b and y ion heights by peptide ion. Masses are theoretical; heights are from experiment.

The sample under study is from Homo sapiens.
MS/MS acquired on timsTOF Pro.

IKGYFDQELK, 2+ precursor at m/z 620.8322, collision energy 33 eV
(999.478,100) (y8)
(981.468,61) (b8)
(779.393,52) (y6)
(942.457,31) (y7)
(517.298,15) (y4)

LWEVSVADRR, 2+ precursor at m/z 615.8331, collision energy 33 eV
(446.247,100) (y3)
(528.282,100) (b4)
(1117.575,90) (y9)
(802.453,65) (y7)
(331.220,60) (y2)
(300.171,55) (b2)
(616.353,44) (y5)
(900.446,35) (b8)
(714.382,32) (b6)

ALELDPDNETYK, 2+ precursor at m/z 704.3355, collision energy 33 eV
(542.282,100) (b5)
(866.389,96) (y7)
(981.416,78) (y8)
(314.171,66) (b3)
(427.255,55) (b4)
(868.405,55) (b8)
(654.309,54) (y5)
(1094.500,45) (y9)
(411.224,40) (y3)
(540.266,31) (y4)
(1223.543,16) (y10)

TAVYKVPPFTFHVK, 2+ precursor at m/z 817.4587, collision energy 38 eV
(383.240,100) (y3)
(435.224,94) (b4)
(662.387,83) (b6)
(272.160,65) (b3)
(972.530,61) (y8)
(1071.599,61) (y9)
(759.440,51) (b7)
(1362.757,31) (y11)
(631.356,26) (y5)
(1199.693,15) (y10)
(563.319,12) (b5)
(1251.677,12) (b11)

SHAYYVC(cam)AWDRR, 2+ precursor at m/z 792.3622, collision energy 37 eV
(331.220,100) (y2)
(296.135,51) (b3)
(1288.589,46) (y9)
(1409.606,46) (b11)
(622.262,29) (b5)
(1253.504,27) (b10)
(459.199,25) (b4)
(632.326,24) (y4)

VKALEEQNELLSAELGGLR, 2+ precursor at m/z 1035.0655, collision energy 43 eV
(1399.754,100) (y13)
(1157.652,80) (y11)
(541.334,77) (b5)
(802.442,70) (y8)
(515.330,53) (y5)
(915.526,40) (y9)
(1528.797,35) (y14)
(715.410,17) (y7)